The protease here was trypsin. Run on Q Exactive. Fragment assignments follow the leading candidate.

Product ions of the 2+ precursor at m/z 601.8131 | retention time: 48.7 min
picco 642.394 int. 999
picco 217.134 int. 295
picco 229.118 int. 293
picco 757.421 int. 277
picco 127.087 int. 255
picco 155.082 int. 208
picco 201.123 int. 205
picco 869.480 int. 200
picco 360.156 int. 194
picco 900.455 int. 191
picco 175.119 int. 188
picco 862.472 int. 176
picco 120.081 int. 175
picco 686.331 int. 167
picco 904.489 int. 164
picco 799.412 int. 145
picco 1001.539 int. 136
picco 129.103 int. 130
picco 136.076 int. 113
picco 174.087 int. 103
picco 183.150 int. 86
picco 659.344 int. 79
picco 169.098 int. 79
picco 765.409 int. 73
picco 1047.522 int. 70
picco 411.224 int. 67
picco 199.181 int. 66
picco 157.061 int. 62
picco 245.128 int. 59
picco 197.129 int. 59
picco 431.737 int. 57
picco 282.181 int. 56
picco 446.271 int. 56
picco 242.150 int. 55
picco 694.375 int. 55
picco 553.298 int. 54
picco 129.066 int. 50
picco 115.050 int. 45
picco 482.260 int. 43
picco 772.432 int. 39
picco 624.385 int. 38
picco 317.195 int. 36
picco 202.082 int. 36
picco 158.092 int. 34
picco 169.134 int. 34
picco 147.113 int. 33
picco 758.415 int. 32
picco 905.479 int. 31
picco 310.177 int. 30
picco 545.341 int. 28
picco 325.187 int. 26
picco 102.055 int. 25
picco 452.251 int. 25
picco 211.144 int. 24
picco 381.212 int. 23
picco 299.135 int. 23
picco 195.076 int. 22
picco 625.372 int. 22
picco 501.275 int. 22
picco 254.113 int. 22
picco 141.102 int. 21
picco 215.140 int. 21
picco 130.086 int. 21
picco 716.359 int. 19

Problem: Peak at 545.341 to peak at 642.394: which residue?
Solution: The difference is 97.053, which corresponds to proline (P), residue mass 97.053.

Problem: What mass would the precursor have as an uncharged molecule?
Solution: 1201.612 Da, where the mass equals 2 times (m/z − 1.00728).

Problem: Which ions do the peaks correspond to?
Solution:
ion	m/z
y1 +R	175.119
y4 +ASL	446.271
y5 +V	545.341
y6 +P	642.394
y7 +D	757.421
y8 +F	904.489
y9 +P	1001.539
y9 2+	501.275
b2 +NS	202.082
b3 +P	299.135
y1-NH3	158.092
y6-H2O	624.385
y6-NH3	625.372
a2	174.087
internal PFD	360.156
immonium F	120.081

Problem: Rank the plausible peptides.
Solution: NSPFDPVASLR
Match confidence: 99%
Other possibilities: none found
Likely interfering peptide: VELPALEAAYK (2+, m/z 602.34): y1 147.113, b2 229.118, y2 310.177, y3 381.212, y4 452.251, y6 694.375, y7 765.409, y8 862.472